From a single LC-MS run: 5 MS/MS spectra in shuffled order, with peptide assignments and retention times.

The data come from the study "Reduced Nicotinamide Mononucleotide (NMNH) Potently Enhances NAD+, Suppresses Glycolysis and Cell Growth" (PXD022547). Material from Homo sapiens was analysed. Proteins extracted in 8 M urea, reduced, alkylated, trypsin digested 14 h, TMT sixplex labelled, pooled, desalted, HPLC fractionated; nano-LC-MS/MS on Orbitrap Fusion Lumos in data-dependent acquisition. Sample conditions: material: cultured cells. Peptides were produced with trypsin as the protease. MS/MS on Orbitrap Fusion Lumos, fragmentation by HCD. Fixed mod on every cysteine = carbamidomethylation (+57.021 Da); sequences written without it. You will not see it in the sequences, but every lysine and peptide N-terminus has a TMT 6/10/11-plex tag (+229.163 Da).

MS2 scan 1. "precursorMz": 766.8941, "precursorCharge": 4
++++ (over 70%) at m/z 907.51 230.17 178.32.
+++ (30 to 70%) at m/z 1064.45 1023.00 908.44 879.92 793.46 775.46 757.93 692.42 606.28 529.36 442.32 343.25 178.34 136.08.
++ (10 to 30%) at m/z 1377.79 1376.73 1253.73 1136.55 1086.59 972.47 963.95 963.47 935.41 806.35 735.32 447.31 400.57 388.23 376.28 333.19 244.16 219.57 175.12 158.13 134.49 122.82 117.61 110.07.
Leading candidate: LVSYTNLTQGAKEHEEAESGEGTR - 99%
Explained peaks: y1 at 175.12, y3 at 333.19, y6 at 606.28, y7 at 735.32, y8 at 806.35, y9 at 935.41, y10 at 1064.45, y14²⁺ at 879.92, y15²⁺ at 908.44, y16²⁺ at 972.47, y17²⁺ at 1023.00, y19²⁺ at 1136.55, b1 at 343.25, b2 at 442.32, b3 at 529.36, b4 at 692.42, b5 at 793.46, b6 at 907.51, y16-H2O²⁺ at 963.47, y16-NH3²⁺ at 963.95, b5-H2O at 775.46, immonium H at 110.07, immonium Y at 136.08, tag ion at 230.17
Retention time: 47.1 min

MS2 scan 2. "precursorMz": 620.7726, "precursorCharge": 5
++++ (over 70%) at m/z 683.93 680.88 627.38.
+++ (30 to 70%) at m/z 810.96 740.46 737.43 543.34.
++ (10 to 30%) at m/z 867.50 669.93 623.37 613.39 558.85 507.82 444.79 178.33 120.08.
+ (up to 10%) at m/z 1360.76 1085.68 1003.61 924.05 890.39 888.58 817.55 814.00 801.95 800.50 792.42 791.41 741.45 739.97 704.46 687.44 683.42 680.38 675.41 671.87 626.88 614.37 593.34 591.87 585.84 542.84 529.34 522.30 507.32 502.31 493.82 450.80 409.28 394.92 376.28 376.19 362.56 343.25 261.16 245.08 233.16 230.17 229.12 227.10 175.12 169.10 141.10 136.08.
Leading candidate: LAKENAPAIIFIDEIDAIATKR - 99%
Explained peaks: y1 at 175.12, y4 at 704.46, y5 at 817.55, y5²⁺ at 409.28, y6 at 888.58, y6²⁺ at 444.79, y7 at 1003.61, y7²⁺ at 502.31, y8²⁺ at 558.85, y9²⁺ at 623.37, y10 at 1360.76, y10²⁺ at 680.88, y11²⁺ at 737.43, y12²⁺ at 810.96, y13²⁺ at 867.50, y14²⁺ at 924.05, b1 at 343.25, b4²⁺ at 450.80, b5²⁺ at 507.82, b6 at 1085.68, b6²⁺ at 543.34, b7²⁺ at 591.87, b8²⁺ at 627.38, b9²⁺ at 683.93, b10²⁺ at 740.46, b11²⁺ at 814.00, y4-NH3 at 687.44, y9-H2O²⁺ at 614.37, y10-H2O²⁺ at 671.87, y12-H2O²⁺ at 801.95, b9-NH3²⁺ at 675.41, int. AP-CO at 141.10, int. AP at 169.10, int. ID at 229.12, int. IF-CO at 233.16, int. DE at 245.08, int. IF at 261.16, int. FID at 376.19, immonium F at 120.08, tag ion at 230.17
Retention time: 99.9 min

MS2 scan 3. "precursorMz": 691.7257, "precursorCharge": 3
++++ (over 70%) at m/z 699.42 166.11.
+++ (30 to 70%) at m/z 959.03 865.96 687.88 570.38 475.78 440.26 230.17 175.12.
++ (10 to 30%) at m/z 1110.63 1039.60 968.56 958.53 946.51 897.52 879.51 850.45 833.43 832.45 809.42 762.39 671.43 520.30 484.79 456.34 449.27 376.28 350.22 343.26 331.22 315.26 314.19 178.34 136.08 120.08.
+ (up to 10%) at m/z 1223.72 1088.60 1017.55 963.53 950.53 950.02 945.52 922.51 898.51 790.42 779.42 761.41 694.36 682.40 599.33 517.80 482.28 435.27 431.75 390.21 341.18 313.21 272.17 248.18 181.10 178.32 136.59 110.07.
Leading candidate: IINEPTAAAIAYGLDRR - 99%
Explained peaks: y1 at 175.12, y2 at 331.22, y2²⁺ at 166.11, y6 at 779.42, y6²⁺ at 390.21, y7 at 850.45, y8 at 963.53, y8²⁺ at 482.28, y9²⁺ at 517.80, y13²⁺ at 687.88, y15²⁺ at 809.42, y16²⁺ at 865.96, b1 at 343.26, b2 at 456.34, b3 at 570.38, b4 at 699.42, b6 at 897.52, b7 at 968.56, b8 at 1039.60, b9 at 1110.63, b10 at 1223.72, y2-H2O at 313.21, y2-NH3 at 314.19, y5-NH3 at 599.33, y6-H2O at 761.41, y6-NH3 at 762.39, y7-H2O at 832.45, y7-NH3 at 833.43, y8-H2O at 945.52, y8-NH3 at 946.51, y9-NH3 at 1017.55, y10-NH3 at 1088.60, b4-NH3 at 682.40, b6-H2O at 879.51, a1 at 315.26, a4 at 671.43, int. PTAA at 341.18, immonium Y at 136.08, tag ion at 230.17
Retention time: 67.6 min

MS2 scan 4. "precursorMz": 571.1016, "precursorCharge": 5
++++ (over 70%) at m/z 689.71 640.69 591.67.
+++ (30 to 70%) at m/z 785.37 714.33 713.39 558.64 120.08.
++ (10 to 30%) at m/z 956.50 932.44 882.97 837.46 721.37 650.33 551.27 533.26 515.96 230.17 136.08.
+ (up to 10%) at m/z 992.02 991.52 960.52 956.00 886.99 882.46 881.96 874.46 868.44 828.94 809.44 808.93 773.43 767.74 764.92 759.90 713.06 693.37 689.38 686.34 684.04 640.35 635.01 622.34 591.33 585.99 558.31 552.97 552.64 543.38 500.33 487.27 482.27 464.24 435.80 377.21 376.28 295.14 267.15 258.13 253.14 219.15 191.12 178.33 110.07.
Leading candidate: M(ox)SSYAFFVQTCREEHKK - 99%
Explained peaks: y1 at 376.28, y3²⁺ at 435.80, y7³⁺ at 482.27, y8²⁺ at 773.43, y8³⁺ at 515.96, y9²⁺ at 837.46, y9³⁺ at 558.64, y10²⁺ at 886.99, y10³⁺ at 591.67, y11²⁺ at 960.52, y11³⁺ at 640.69, y12³⁺ at 689.71, y13³⁺ at 713.39, y14³⁺ at 767.74, b1 at 377.21, b2 at 464.24, b3 at 551.27, b4 at 714.33, b5 at 785.37, b6 at 932.44, y8-NH3²⁺ at 764.92, y9-NH3²⁺ at 828.94, b3-CH4SO at 487.27, b3-H2O at 533.26, b4-CH4SO at 650.33, b5-CH4SO at 721.37, b6-CH4SO at 868.44, a4 at 686.34, int. FF-CO at 267.15, int. FF at 295.14, immonium H at 110.07, immonium F at 120.08, immonium Y at 136.08, tag ion at 230.17
Retention time: 41.0 min

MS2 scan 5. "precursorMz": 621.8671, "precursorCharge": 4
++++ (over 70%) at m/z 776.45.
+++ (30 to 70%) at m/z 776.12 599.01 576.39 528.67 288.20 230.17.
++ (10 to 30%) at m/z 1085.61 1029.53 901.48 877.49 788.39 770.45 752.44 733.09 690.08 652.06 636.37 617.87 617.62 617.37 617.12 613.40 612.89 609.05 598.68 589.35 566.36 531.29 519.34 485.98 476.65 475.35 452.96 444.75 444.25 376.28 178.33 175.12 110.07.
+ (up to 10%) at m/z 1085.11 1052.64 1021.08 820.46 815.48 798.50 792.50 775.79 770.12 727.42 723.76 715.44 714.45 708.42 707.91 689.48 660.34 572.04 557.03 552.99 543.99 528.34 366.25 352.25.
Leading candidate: GSKPGKNVQLQENEIR - 99%
Explained peaks: y1 at 175.12, y2 at 288.20, y4 at 531.29, y5 at 660.34, y6 at 788.39, y7 at 901.48, y8 at 1029.53, y13²⁺ at 877.49, b3²⁺ at 366.25, b7³⁺ at 452.96, b8³⁺ at 485.98, b9²⁺ at 792.50, b9³⁺ at 528.67, b10³⁺ at 566.36, b11³⁺ at 609.05, b12³⁺ at 652.06, b13³⁺ at 690.08, b14³⁺ at 733.09, y12-NH3²⁺ at 820.46, b3-NH3 at 714.45, b6-NH3²⁺ at 613.40, prec-H2O⁴⁺ at 617.37, prec-NH3⁴⁺ at 617.62, tag ion at 230.17, prec-NH3⁴⁺ isotope at 617.87
Retention time: 34.1 min